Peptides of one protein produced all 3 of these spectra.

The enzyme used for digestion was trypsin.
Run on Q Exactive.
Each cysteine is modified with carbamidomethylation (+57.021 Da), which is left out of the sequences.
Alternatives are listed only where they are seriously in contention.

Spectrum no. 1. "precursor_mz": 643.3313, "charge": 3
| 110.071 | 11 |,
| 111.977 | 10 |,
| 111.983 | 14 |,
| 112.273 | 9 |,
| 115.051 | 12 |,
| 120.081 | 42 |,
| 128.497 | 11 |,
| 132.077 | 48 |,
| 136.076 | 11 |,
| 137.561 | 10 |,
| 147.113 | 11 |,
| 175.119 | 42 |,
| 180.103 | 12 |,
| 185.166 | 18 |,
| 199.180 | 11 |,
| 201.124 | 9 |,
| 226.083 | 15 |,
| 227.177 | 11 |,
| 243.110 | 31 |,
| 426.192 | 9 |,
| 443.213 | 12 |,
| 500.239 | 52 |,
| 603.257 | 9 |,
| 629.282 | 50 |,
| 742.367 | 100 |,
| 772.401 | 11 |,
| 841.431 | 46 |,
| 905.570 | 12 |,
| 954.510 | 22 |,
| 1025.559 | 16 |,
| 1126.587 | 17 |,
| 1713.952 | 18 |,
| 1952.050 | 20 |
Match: NQIM[+15.9949]ADITALVIEGMHR
Conf.: 99%
Also possible: nothing close
Fragment assignments:
m/z 175.119: y(1)+
m/z 443.213: y(3)+
m/z 500.239: y(4)+
m/z 629.282: y(5)+
m/z 742.367: y(6)+
m/z 841.431: y(7)+
m/z 954.510: y(8)+
m/z 1025.559: y(9)+
m/z 1126.587: y(10)+
m/z 243.110: b(2)+
m/z 426.192: y(3)-NH3+
m/z 226.083: b(2)-NH3+
m/z 110.071: imm. H

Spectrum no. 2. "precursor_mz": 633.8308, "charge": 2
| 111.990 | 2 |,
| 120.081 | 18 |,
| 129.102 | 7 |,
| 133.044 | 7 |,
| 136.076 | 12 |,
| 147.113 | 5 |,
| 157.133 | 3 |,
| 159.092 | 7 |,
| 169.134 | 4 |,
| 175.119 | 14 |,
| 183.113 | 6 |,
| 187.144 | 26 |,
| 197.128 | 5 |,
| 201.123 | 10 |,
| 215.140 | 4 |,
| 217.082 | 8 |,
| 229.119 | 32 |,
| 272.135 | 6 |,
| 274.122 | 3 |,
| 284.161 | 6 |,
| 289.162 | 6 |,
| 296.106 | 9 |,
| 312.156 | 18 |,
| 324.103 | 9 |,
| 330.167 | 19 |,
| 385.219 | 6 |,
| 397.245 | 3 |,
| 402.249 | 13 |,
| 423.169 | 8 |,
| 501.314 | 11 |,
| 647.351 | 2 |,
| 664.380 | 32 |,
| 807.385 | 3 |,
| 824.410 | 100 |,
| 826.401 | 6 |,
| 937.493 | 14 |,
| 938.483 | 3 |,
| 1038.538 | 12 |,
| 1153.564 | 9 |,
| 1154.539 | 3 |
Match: LDTICYVLNR
Conf.: 99%
Also possible: nothing close
Fragment assignments:
m/z 175.119: y(1)+
m/z 289.162: y(2)+
m/z 402.249: y(3)+
m/z 501.314: y(4)+
m/z 664.380: y(5)+
m/z 824.410: y(6)+
m/z 937.493: y(7)+
m/z 1038.538: y(8)+
m/z 1153.564: y(9)+
m/z 229.119: b(2)+
m/z 330.167: b(3)+
m/z 272.135: y(2)-NH3+
m/z 385.219: y(3)-NH3+
m/z 647.351: y(5)-NH3+
m/z 807.385: y(6)-NH3+
m/z 312.156: b(3)-H2O+
m/z 201.123: a(2)+
m/z 187.144: internal TI-CO
m/z 197.128: internal TI-H2O
m/z 215.140: internal TI
m/z 217.082: internal DT
m/z 274.122: internal IC
m/z 296.106: internal CY-CO
m/z 324.103: internal CY
m/z 423.169: internal CYV
m/z 133.044: imm. C(cam)
m/z 136.076: imm. Y

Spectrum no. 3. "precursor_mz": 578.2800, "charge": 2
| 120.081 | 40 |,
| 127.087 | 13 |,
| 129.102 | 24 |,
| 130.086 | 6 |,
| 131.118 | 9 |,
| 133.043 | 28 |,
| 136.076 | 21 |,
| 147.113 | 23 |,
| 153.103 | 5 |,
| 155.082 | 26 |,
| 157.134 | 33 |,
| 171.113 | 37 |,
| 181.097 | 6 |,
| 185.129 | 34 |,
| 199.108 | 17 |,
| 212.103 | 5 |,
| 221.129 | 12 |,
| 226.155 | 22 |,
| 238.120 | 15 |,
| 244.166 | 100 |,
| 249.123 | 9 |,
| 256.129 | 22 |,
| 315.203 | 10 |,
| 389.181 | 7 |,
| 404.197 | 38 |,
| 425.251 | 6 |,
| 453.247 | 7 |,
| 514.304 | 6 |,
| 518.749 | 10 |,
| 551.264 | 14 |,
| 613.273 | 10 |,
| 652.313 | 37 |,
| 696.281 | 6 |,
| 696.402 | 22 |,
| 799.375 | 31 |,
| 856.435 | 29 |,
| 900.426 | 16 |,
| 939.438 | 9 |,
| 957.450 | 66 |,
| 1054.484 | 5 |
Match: TPGTFTFCPK
Conf.: 99%
Also possible: nothing close
Fragment assignments:
m/z 147.113: y(1)+
m/z 244.166: y(2)+
m/z 404.197: y(3)+
m/z 551.264: y(4)+
m/z 652.313: y(5)+
m/z 799.375: y(6)+
m/z 900.426: y(7)+
m/z 957.450: y(8)+
m/z 199.108: b(2)+
m/z 256.129: b(3)+
m/z 129.102: y(1)-H2O+
m/z 130.086: y(1)-NH3+
m/z 226.155: y(2)-H2O+
m/z 939.438: y(8)-H2O+
m/z 518.749: y(9)-H2O++
m/z 181.097: b(2)-H2O+
m/z 238.120: b(3)-H2O+
m/z 171.113: a(2)+
m/z 127.087: internal PG-CO
m/z 155.082: internal PG
m/z 221.129: internal TF-CO
m/z 249.123: internal TF
m/z 120.081: imm. F
m/z 133.043: imm. C(cam)

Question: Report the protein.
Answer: Late competence development protein ComFB (TPE_2529, S6A514, Treponema pedis).

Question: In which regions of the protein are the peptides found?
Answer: LDTICYVLNR (33-42), NQIMADITALVIEGMHR (66-82), TPGTFTFCPK (153-162).

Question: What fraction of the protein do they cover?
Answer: They account for 37 of the protein's 228 residues (16%).